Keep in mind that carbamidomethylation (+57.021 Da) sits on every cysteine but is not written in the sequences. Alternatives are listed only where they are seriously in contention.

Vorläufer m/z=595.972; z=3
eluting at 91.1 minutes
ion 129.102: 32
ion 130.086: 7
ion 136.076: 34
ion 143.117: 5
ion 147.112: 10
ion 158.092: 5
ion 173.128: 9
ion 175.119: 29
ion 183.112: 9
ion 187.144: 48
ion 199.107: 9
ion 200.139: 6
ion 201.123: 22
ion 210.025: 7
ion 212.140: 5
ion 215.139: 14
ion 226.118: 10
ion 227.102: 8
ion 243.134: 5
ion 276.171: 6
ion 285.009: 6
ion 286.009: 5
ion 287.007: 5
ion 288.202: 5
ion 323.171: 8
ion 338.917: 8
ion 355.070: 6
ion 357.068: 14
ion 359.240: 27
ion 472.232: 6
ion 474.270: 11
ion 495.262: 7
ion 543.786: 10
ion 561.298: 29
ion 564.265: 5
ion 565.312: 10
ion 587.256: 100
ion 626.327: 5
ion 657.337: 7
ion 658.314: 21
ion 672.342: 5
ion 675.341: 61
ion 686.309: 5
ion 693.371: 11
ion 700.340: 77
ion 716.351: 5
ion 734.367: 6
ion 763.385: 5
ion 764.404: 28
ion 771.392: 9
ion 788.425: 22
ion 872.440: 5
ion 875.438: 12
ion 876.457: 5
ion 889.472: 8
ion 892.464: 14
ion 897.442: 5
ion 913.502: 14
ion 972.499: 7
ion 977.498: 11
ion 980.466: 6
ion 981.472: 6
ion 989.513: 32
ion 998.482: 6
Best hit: RWEDLPPQAQNYIR
Chance of being right: 0.99
Could also be: none
Bonds covered: 10 of 13
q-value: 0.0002
Species: Homo sapiens
Neutral mass: 1784.894 Da
Annotated peaks:
- 136.076: Y immonium
- 158.092: y1-NH3
- 175.119: y1
- 226.118: int. PQ
- 288.202: y2
- 323.171: int. PPQ
- 472.232: b3
- 495.262: y8^2
- 543.786: y9^2
- 565.312: y4
- 587.256: b4
- 672.342: a5
- 693.371: y5
- 700.340: b5
- 764.404: y6
- 875.438: y7-NH3
- 892.464: y7
- 972.499: y8-NH3
- 989.513: y8

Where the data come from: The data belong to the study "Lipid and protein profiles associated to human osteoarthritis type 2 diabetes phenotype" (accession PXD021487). Species of origin: Homo sapiens. Human articular cartilage from osteoarthritis patients with or without type 2 diabetes was profiled to find protein (and lipid) differences linked to the metabolic osteoarthritis/diabetes phenotype. The proteomic part uses label-free shotgun LC-MS/MS of cartilage digests. The sample: material: cartilage tissue; clinical group: osteoarthritis; extract: tryptic peptide digest. Proteolysis was carried out with trypsin. Setup: Q Exactive, HCD.